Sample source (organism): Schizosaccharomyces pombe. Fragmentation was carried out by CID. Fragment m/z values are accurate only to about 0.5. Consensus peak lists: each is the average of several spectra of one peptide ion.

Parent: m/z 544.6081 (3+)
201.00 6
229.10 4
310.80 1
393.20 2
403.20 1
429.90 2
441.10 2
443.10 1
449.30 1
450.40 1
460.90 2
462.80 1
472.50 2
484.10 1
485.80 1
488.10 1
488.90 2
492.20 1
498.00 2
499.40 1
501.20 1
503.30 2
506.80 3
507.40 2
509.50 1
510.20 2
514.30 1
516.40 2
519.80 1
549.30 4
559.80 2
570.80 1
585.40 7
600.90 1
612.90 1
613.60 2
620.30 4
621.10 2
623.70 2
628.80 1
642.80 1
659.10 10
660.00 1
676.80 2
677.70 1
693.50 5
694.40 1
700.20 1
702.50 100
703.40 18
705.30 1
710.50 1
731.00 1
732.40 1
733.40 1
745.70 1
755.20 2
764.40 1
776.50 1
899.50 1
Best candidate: DLSFAHLDIAGVMDK (99%)
Molecular formula: C72H114N18O23S
Intensity explained: 61%
Taxon: Schizosaccharomyces pombe
Labelled peaks: a2 201.00; b2 229.10; b9-H2O++ 498.00; b9++ 506.80; y5 549.30; y11++ 585.40; y12++ 659.10; y13-H2O++ 693.50; y13++ 702.50